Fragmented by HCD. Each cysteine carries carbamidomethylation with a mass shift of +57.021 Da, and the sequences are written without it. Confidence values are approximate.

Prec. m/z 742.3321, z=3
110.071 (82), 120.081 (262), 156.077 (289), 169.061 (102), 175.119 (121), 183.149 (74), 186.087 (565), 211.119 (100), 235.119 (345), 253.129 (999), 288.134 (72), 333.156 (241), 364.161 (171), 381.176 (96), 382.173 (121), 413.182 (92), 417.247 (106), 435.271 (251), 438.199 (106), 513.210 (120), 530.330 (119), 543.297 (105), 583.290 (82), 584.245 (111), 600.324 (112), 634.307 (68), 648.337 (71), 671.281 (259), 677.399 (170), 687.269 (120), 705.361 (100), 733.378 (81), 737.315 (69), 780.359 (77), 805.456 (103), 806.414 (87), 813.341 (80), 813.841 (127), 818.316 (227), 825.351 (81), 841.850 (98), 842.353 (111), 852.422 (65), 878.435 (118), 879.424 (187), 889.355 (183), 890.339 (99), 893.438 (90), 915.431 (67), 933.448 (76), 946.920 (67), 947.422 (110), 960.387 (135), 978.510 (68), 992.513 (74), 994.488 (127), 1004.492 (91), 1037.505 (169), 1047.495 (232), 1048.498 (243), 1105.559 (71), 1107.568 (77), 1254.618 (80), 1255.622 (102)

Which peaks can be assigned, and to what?
156.08 y1
253.13 y2
382.17 y3
513.21 y4
584.25 y5
671.28 y6
818.32 y7
889.36 y8
960.39 y9
813.34 y16^2
841.85 y17^2
946.92 y19^2
186.09 b2
333.16 b3
543.30 b5
1037.51 b11
235.12 y2-H2O
364.16 y3-H2O
825.35 y8-CH4SO
169.06 b2-NH3
413.18 b4-NH3
583.29 b6-NH3
381.18 int(PGPE)
438.20 int(PGPEG)
110.07 imm H
120.08 imm F
813.84 y16^2 13C
842.35 y17^2 13C
947.42 y19^2 13C

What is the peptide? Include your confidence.
ANFPLGPGPEGPMAAM(ox)SAMEPH (0.99)

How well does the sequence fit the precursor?
Error in ppm: -0.3 (calculated m/z 742.3323).

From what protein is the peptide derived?
Single-stranded DNA-binding protein 4 (SSBP4, Q9BWG4), residues 303 to 324.